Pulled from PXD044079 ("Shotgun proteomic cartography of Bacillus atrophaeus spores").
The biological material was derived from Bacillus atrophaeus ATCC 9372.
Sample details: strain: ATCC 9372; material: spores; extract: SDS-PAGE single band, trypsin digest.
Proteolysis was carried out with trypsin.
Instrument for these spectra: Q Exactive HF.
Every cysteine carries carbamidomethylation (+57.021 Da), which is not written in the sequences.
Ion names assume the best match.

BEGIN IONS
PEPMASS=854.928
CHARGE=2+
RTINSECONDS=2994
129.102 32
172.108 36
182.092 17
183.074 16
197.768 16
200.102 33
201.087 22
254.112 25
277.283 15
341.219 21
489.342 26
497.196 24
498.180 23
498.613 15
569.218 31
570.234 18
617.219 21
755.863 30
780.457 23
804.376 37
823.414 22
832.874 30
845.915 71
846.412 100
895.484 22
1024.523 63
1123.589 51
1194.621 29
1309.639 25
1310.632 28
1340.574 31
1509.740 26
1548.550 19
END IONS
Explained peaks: {"y1-H2O": 129.102, "a2": 172.108, "b2-H2O": 182.092, "b2-NH3": 183.074, "b2": 200.102, "internal AE": 201.087, "b3-NH3": 254.112, "y4": 489.342, "b5-H2O": 497.196, "b5-NH3": 498.180, "b6-NH3": 569.218, "y6": 780.457, "precursor-H2O++": 845.915, "precursor-NH3++": 846.412, "y7": 895.484, "y8": 1024.523, "y9": 1123.589, "y10": 1194.621, "y11": 1309.639, "y11 isotope": 1310.632, "y13": 1509.740}
Rank 1: QAAEDAVEDQYTLKK
Probability correct: 0.90
Lower-ranked matches: none in contention
Chemical formula: C73H117N19O28
Cleavages seen: 8 of 14
Protein match: Membrane associate hydrolase (BATR1942_10975, A0ABM5LZ84)
Taxon: Bacillus atrophaeus
Stretches of unproven order: Q1-A2, A3-E4, Q10-Y11, T12-K15